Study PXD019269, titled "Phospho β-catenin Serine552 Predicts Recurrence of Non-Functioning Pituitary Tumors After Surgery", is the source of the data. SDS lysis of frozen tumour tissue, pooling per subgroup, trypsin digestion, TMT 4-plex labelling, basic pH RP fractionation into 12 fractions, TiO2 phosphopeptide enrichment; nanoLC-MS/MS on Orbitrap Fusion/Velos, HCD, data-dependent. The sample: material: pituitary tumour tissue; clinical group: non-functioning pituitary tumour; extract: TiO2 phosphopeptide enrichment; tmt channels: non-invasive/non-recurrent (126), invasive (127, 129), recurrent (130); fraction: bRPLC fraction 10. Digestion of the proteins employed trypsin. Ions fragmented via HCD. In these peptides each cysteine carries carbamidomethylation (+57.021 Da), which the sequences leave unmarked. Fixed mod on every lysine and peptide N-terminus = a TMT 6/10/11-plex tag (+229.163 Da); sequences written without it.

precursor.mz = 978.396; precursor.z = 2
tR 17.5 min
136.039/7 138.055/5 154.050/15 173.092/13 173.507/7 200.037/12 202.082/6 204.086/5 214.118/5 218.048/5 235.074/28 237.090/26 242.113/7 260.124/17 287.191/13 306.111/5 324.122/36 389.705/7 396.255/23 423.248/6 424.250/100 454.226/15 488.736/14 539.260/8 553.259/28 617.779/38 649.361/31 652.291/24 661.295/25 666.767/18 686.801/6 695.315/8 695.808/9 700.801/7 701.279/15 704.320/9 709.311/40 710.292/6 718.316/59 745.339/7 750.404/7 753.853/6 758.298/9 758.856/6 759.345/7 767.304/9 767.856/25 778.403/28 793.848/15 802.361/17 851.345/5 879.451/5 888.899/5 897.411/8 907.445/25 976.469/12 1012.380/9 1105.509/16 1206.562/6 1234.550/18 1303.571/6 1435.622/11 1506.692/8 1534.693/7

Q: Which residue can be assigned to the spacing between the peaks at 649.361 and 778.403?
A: gap=129.042; residue=glutamate (E); residue mass=129.043

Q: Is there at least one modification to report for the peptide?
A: Yes, it is modified: phosphorylation on S7 and oxidation on M14.

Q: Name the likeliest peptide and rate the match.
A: GHPQEES[Phospho]EESNVSM[Oxidation]A
Confidence: 99%
Other possibilities: nothing close

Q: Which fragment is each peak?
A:
y2-CH4SO: 173.092
int SN: 202.082
int NV: 214.118
int SM[Oxidation]: 235.074
y2: 237.090
y3-CH4SO: 260.124
b1: 287.191
y3-H2O: 306.111
y3: 324.122
a2: 396.255
b2: 424.250
b7-H3PO4^2: 488.736
b8-H3PO4^2: 553.259
b9-H3PO4^2: 617.779
b4: 649.361
b10-H3PO4^2: 661.295
b9^2: 666.767
b10-H2O^2: 701.279
b11-H3PO4^2: 718.316
a5: 750.404
b11-H2O^2: 758.298
b11^2: 767.304
b12-H3PO4^2: 767.856
b5: 778.403
b13-H2O^2: 851.345
a6: 879.451
b6: 907.445
b7-H3PO4: 976.469
b8-H3PO4: 1105.509
b9-H3PO4: 1234.550
b11-H3PO4: 1435.622
b12-H3PO4: 1534.693

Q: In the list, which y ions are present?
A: y2 and y3.